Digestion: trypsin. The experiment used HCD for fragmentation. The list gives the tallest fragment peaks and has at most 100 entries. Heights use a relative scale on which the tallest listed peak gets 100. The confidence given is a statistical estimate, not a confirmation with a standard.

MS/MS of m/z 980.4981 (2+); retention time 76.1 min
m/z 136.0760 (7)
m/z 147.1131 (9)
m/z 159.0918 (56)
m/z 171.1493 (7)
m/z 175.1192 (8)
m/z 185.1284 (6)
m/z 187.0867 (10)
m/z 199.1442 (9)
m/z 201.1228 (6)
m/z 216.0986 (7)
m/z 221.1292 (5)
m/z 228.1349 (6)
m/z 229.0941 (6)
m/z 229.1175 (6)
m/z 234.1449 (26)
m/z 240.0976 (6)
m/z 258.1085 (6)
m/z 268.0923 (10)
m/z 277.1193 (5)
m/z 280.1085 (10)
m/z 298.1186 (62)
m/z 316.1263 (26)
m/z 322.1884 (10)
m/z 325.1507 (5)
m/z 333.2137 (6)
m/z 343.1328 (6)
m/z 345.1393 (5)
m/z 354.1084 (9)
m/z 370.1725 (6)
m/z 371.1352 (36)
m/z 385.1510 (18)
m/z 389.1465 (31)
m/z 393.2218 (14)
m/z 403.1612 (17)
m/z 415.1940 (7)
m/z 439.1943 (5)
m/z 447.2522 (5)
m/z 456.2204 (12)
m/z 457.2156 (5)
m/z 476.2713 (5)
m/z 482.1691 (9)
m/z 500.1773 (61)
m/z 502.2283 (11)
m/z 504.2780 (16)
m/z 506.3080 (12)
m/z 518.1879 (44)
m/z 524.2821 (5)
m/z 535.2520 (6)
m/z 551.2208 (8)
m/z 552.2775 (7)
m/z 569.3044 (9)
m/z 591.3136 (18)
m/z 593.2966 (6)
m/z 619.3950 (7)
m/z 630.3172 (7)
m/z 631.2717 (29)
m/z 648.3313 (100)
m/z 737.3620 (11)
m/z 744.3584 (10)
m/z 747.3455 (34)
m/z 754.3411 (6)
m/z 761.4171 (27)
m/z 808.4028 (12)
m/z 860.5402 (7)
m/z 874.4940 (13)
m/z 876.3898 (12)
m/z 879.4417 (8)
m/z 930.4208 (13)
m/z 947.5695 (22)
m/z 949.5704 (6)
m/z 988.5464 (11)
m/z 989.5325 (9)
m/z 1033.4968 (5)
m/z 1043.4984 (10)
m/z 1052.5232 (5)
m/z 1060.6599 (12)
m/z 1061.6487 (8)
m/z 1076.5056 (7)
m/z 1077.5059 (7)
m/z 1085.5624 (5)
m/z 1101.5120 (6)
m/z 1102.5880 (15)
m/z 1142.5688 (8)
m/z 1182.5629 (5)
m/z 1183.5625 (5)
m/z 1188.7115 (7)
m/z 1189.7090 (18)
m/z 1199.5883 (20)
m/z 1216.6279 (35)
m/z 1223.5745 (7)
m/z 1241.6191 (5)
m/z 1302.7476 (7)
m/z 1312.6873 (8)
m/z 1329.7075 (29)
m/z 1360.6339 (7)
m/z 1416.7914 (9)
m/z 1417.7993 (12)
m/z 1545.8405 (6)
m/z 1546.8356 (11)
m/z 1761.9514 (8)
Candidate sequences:
1. [Acetyl]-SWSDIINNNLIGSGNVSK, probability 0.99
Modifications: acetylation on the N-terminus
Monoisotopic mass: 1958.9698 Da
Precursor error: +6.1 ppm
Cleavages seen: 16 of 17
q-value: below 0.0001
Precursor neutral mass: 1958.982 Da
Order not fixed by the main ion series: S1-W2
Peak labels:
ion	m/z
y7	648.3313
b2-18	298.1186
b4-18	500.1773
immonium W	159.0918
b4	518.1879
internal WSD-18	371.1352
y12	1216.6279
internal WSD	389.1465
b5	631.2717
y13	1329.7075
y8	761.4171
y2	234.1449
b2	316.1263
b3-18	385.1510
y6	591.3136
b3	403.1612
y5	504.2780
y11	1102.5880
y9	874.4940
internal INNN	456.2204
internal WSDI	502.2283
y10	988.5464
b6	744.3584
y1	147.1131
y13-17	1312.6873
y7-18	630.3172
internal DI	229.1175
internal NN	229.0941
internal DI-28	201.1228
y3	333.2137
internal IN	228.1349
y11-17	1085.5624
y4	447.2522